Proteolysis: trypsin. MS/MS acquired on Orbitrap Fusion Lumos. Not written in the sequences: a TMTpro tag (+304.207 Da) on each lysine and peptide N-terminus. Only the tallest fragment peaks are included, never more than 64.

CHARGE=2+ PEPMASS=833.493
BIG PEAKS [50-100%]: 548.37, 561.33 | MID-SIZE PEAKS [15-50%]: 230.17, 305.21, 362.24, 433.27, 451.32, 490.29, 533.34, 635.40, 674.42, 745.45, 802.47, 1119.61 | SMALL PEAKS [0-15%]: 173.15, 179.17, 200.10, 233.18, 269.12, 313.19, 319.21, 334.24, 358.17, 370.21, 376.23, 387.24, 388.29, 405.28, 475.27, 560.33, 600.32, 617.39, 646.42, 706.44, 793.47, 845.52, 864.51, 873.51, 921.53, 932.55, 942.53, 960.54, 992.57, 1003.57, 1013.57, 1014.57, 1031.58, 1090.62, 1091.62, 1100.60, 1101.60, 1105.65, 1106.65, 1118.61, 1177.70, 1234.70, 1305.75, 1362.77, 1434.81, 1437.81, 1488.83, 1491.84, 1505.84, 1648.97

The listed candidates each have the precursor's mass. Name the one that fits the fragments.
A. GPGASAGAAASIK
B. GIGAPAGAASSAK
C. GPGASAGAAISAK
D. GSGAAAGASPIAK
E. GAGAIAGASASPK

Answer: E
Matching b and y ions: 2 for A, 2 for B, 2 for C, 2 for D and 20 for E.

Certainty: almost certain, 99%
Fragment annotation: y1 451.32; y2 548.37; y3 635.40; y4 706.44; y5 793.47; y6 864.51; y7 921.53; y8 992.57; y9 1105.65; b1 362.24; b2 433.27; b3 490.29; b4 561.33; b5 674.42; b6 745.45; b7 802.47; b8 873.51; b9 960.54; b10 1031.58; b11 1118.61; y3-H2O 617.39; b9-H2O 942.53; b10-H2O 1013.57; b11-H2O 1100.60; a1 334.24; a2 405.28; a4 533.34; a5 646.42; a8 845.52; a9 932.55; a11 1090.62; internal AGA 200.10; internal AGAI 313.19; cleaved tag 305.21